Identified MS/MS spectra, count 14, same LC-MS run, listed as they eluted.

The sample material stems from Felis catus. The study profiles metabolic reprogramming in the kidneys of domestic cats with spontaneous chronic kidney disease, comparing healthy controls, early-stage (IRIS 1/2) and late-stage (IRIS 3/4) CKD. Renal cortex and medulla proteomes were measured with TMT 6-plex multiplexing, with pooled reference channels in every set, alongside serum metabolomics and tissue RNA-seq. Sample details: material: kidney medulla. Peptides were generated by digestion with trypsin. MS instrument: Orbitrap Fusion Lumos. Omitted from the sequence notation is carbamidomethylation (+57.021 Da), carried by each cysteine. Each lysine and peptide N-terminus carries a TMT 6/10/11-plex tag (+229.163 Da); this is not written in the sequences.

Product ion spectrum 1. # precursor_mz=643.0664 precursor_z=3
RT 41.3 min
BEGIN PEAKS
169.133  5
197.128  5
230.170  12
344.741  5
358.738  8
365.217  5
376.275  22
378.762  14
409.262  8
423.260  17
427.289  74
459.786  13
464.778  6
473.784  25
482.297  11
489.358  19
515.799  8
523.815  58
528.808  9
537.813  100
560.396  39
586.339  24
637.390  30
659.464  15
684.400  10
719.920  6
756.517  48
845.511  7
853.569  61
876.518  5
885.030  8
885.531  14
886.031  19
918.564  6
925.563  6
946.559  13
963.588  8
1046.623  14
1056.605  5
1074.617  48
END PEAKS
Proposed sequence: KEETQPPVALK (99%)
Theoretical neutral mass: 1926.1758 Da
Cleavages seen: 9 of 10
Measured neutral mass: 1926.177 Da
Interpreted peaks:
169.133	PV-CO internal
197.128	PV internal
230.170	tag ion
358.738	b2++
365.217	PPVA internal
376.275	y1
378.762	y5++
423.260	b3++
427.289	y6++
464.778	b4-H2O++
473.784	b4++
489.358	y2
528.808	b5-H2O++
537.813	b5++
560.396	y3
586.339	b6++
637.390	prec-NH3+++
659.464	y4
684.400	b8++
719.920	b9++
756.517	y5
845.511	b3
853.569	y6
918.564	a4
946.559	b4
1046.623	a5
1056.605	b5-H2O
1074.617	b5

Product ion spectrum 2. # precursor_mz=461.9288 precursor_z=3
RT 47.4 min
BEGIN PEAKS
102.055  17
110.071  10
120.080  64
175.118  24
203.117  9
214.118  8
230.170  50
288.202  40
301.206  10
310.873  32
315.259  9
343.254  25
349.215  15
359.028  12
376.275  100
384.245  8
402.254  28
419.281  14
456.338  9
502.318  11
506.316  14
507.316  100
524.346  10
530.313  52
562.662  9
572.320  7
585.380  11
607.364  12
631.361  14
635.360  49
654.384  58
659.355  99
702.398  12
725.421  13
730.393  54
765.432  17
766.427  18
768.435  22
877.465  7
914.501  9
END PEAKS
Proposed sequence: ATQEAFMK (99%)
Theoretical neutral mass: 1382.7634 Da
Cleavages seen: 7 of 7
Measured neutral mass: 1382.765 Da
Interpreted peaks:
102.055	immonium E
120.080	immonium F
230.170	tag ion
301.206	b1
376.275	y1
384.245	b2-H2O
402.254	b2
502.318	a3
507.316	y2
530.313	b3
631.361	a4
654.384	y3
659.355	b4
702.398	a5
725.421	y4
730.393	b5
877.465	b6

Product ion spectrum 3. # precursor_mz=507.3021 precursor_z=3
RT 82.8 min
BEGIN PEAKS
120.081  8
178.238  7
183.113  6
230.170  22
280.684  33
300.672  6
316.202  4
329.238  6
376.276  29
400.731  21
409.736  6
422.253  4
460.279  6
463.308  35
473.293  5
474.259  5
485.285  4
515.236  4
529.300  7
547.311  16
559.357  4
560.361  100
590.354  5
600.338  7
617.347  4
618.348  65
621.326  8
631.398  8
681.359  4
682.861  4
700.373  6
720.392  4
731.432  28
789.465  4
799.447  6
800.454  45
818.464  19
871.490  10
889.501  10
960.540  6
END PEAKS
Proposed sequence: VMSALSAAPSK (99%)
Theoretical neutral mass: 1518.8845 Da
Cleavages seen: 10 of 10
Measured neutral mass: 1518.884 Da
Interpreted peaks:
230.170	tag ion
280.684	y3++
316.202	y4++
329.238	b1
376.276	y1
460.279	b2
463.308	y2
529.300	b3-H2O
547.311	b3
560.361	y3
590.354	a4
600.338	b4-H2O
618.348	b4
631.398	y4
731.432	b5
789.465	y6
800.454	b6-H2O
818.464	b6
871.490	b7-H2O
889.501	b7
960.540	b8

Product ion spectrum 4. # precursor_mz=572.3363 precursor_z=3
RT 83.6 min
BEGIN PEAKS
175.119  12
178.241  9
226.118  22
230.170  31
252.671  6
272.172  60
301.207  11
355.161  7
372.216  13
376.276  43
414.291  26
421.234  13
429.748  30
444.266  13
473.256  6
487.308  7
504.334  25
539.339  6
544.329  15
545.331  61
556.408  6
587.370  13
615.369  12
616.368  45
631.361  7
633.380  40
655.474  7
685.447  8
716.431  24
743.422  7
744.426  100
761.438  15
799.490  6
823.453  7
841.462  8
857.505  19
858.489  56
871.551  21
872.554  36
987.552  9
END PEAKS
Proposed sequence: AIMAQLPQEQK (99%)
Theoretical neutral mass: 1713.9853 Da
Cleavages seen: 10 of 10
Measured neutral mass: 1713.987 Da
Interpreted peaks:
226.118	PQ internal
230.170	tag ion
252.671	y2++
301.207	b1
355.161	PQE internal
372.216	y4-H2O++
376.276	y1
414.291	b2
421.234	y5-NH3++
429.748	y5++
487.308	y2-NH3
504.334	y2
545.331	b3
615.369	y3-H2O
616.368	b4
633.380	y3
716.431	a5
743.422	y4-H2O
744.426	b5
761.438	y4
841.462	y5-NH3
857.505	b6
858.489	y5

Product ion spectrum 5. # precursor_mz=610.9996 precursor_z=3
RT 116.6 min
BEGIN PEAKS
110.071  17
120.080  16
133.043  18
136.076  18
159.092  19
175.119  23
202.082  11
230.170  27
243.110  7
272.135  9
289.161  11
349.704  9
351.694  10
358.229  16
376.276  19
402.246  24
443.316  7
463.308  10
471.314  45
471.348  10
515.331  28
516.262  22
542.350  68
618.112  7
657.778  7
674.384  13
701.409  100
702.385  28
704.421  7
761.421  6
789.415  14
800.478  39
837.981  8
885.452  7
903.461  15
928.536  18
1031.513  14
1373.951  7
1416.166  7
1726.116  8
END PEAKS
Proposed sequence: GALACSNQVWILNR (99%)
Theoretical neutral mass: 1829.9773 Da
Cleavages seen: 12 of 13
Measured neutral mass: 1829.977 Da
Interpreted peaks:
133.043	immonium C(cam)
159.092	immonium W
175.119	y1
202.082	SN internal
230.170	tag ion
243.110	NQ internal
272.135	y2-NH3
289.161	y2
358.229	b2
402.246	y3
443.316	a3
471.314	b3
515.331	y4
542.350	b4
674.384	a5
701.409	y5
702.385	b5
761.421	a6
789.415	b6
800.478	y6
885.452	b7-H2O
903.461	b7
928.536	y7
1031.513	b8

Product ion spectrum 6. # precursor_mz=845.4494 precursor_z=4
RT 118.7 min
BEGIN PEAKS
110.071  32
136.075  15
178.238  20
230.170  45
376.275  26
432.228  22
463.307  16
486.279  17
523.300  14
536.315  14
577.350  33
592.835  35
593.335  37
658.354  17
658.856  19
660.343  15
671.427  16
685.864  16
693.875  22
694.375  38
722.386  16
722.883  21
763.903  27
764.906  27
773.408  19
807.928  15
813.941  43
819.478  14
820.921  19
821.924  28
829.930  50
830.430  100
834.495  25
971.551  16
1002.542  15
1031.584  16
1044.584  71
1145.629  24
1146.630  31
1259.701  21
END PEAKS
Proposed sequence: IVQTYHVNMAGTNPYTTITPQEINSK (99%)
Theoretical neutral mass: 3377.7695 Da
Cleavages seen: 14 of 25
Measured neutral mass: 3377.768 Da
Interpreted peaks:
110.071	immonium H
136.075	immonium Y
230.170	tag ion
376.275	y1
463.307	y2
486.279	b6++
577.350	y3
592.835	b8++
593.335	b8++ isotope
658.354	b9++
658.856	b9++ isotope
671.427	b4
693.875	b10++
694.375	b10++ isotope
722.386	b11++
722.883	b11++ isotope
763.903	b12-H2O++
819.478	y5
820.921	b13-H2O++
829.930	b13++
834.495	b5
971.551	b6
1044.584	y7
1145.629	y8
1146.630	y8 isotope

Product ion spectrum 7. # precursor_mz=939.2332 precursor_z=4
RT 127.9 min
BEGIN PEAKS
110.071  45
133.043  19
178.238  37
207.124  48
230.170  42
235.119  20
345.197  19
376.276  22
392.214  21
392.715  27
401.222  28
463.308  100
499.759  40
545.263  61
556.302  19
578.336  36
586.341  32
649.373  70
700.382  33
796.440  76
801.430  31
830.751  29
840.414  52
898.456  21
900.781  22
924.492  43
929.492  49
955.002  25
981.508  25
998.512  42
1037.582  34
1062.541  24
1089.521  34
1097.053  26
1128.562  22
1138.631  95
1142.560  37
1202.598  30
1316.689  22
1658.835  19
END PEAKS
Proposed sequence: DIQNTQCLLNVEHLSAGCPHVTLQFADSK (99%)
Theoretical neutral mass: 3752.9020 Da
Cleavages seen: 15 of 28
Measured neutral mass: 3752.904 Da
Interpreted peaks:
110.071	immonium H
133.043	immonium C(cam)
207.124	PH-CO internal
230.170	tag ion
235.119	PH internal
345.197	b1
376.276	y1
463.308	y2
578.336	y3
586.341	b3
649.373	y4
700.382	b4
796.440	y5
801.430	b5
924.492	y6
929.492	b6
1037.582	y7
1089.521	b7
1138.631	y8
1202.598	b8

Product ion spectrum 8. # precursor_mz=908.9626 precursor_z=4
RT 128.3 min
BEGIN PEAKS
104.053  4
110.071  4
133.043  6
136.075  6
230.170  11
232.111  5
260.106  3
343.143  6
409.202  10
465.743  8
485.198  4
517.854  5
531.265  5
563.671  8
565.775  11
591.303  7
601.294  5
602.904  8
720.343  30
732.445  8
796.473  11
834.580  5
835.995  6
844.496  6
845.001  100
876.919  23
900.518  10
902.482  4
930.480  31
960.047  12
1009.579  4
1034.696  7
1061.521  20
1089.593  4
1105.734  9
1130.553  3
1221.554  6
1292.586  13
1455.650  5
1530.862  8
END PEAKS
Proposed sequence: MTEEPLMCAYCVTEPGAGSDVASIKTK (99%)
Theoretical neutral mass: 3631.8214 Da
Cleavages seen: 16 of 26
Measured neutral mass: 3631.821 Da
Interpreted peaks:
104.053	immonium M
133.043	immonium C(cam)
136.075	immonium Y
230.170	tag ion
232.111	CV-CO internal
260.106	CV internal
485.198	PGAGSD internal
517.854	y5++
563.671	y13+++
591.303	b3
602.904	y7++
720.343	b4
732.445	y10++
796.473	y12++
834.580	y3
835.995	y13-H2O++
845.001	y13++
900.518	y14-H2O++
902.482	a6
930.480	b6
960.047	y15++
1009.579	y16++
1034.696	y5
1061.521	b7
1089.593	y17++
1105.734	y6
1221.554	b8
1292.586	b9
1455.650	b10

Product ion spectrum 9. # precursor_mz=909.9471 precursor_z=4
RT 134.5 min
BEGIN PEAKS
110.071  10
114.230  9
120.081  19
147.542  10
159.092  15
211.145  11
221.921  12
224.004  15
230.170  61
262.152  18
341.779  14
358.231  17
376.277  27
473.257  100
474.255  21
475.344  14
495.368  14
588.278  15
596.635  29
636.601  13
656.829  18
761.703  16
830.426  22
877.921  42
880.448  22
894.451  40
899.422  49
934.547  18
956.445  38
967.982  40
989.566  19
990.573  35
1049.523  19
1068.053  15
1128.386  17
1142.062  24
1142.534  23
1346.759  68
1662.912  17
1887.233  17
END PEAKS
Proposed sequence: DTDRFSSHVGGTLGQFYQGVLWGPPAAADDSR (90%)
Theoretical neutral mass: 3635.7596 Da
Cleavages seen: 10 of 31
Measured neutral mass: 3635.759 Da
Interpreted peaks:
110.071	immonium H
120.081	immonium F
159.092	immonium W
230.170	tag ion
262.152	y2
588.278	b8++
596.635	b15+++
761.703	b19+++
830.426	b14++
894.451	b15++
899.422	y9
956.445	y10
967.982	b16++
1049.523	b17++
1142.062	b19++
1142.534	y11

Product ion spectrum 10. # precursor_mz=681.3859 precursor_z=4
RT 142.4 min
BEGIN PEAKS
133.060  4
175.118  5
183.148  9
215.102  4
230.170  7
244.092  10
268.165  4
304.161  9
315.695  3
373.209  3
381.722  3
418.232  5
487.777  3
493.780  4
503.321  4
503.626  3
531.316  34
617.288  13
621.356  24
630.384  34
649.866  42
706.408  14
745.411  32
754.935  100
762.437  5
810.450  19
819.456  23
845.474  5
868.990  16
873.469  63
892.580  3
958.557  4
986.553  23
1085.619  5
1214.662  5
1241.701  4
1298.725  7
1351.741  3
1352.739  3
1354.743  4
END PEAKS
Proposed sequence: MGLVDQLVEPLGPGLKPSEER (99%)
Theoretical neutral mass: 2721.5141 Da
Cleavages seen: 15 of 20
Measured neutral mass: 2721.514 Da
Interpreted peaks:
175.118	y1
215.102	VD internal
230.170	tag ion
244.092	DQ internal
268.165	PLG internal
304.161	y2
418.232	b2
487.777	y6++
503.321	a3
503.626	y12+++
531.316	b3
617.288	y5
621.356	y9++
630.384	b4
649.866	y10++
706.408	y11++
745.411	b5
754.935	y12++
810.450	y13-H2O++
819.456	y13++
845.474	a6
868.990	y14++
873.469	b6
958.557	a7
986.553	b7
1085.619	b8
1214.662	b9
1241.701	y9
1298.725	y10

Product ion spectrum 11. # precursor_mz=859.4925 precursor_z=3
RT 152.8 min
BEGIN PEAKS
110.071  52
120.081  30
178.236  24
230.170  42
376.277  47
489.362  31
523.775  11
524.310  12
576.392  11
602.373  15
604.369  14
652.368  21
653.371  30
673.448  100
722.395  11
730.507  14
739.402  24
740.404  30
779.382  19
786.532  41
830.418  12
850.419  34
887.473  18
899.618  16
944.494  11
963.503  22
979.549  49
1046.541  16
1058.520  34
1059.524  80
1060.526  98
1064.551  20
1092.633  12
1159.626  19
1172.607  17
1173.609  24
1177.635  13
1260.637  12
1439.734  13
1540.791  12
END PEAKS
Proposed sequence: VFQFIDLHQNEFVQILK (90%)
Theoretical neutral mass: 2575.4568 Da
Cleavages seen: 6 of 16
Measured neutral mass: 2575.456 Da
Interpreted peaks:
110.071	immonium H
120.081	immonium F
230.170	tag ion
376.277	y1
489.362	y2
604.369	b3
730.507	y4
979.549	b6
1092.633	b7

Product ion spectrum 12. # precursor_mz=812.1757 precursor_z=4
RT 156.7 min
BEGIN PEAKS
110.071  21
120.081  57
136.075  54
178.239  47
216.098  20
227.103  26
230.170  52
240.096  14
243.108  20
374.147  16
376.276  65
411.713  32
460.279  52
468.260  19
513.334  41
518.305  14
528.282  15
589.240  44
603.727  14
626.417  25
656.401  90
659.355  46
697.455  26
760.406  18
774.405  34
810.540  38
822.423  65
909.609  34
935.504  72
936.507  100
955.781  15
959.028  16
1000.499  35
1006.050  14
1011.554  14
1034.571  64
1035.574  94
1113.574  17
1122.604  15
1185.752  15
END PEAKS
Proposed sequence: MVPVPSSTFGSFFDGDCYIVLAIHK (90%)
Theoretical neutral mass: 3244.6707 Da
Cleavages seen: 9 of 24
Measured neutral mass: 3244.674 Da
Interpreted peaks:
110.071	immonium H
120.081	immonium F
136.075	immonium Y
230.170	tag ion
376.276	y1
460.279	b2
513.334	y2
626.417	y3
656.401	b4
697.455	y4
810.540	y5
909.609	y6
1185.752	y8

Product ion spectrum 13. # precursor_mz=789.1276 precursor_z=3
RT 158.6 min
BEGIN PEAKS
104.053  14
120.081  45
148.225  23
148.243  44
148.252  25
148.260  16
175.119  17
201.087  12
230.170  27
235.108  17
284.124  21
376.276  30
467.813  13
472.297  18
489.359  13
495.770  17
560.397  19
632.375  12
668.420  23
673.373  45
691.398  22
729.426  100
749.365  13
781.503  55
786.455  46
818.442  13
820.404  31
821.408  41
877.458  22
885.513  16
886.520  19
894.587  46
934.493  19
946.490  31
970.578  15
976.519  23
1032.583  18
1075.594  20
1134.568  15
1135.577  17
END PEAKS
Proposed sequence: LEPVLLPGEIVVNEVNFVR (90%)
Theoretical neutral mass: 2364.3620 Da
Cleavages seen: 8 of 18
Measured neutral mass: 2364.361 Da
Interpreted peaks:
120.081	immonium F
175.119	y1
230.170	tag ion
284.124	PGE internal
472.297	b2
668.420	b4
781.503	b5
877.458	y7
894.587	b6
976.519	y8
1075.594	y9

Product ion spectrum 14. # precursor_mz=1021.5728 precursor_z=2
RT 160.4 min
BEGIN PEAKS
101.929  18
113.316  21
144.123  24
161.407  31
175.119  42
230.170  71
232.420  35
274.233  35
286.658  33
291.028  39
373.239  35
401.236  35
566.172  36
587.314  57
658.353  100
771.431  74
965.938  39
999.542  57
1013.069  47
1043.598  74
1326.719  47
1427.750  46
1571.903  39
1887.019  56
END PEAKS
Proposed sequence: GNWALLDQVAALTWVR (90%)
Theoretical neutral mass: 2041.1312 Da
Cleavages seen: 6 of 15
Measured neutral mass: 2041.131 Da
Interpreted peaks:
175.119	y1
230.170	tag ion
373.239	a2
401.236	b2
587.314	b3
658.353	b4
771.431	b5
999.542	b7
1013.069	prec-NH3++
1043.598	y9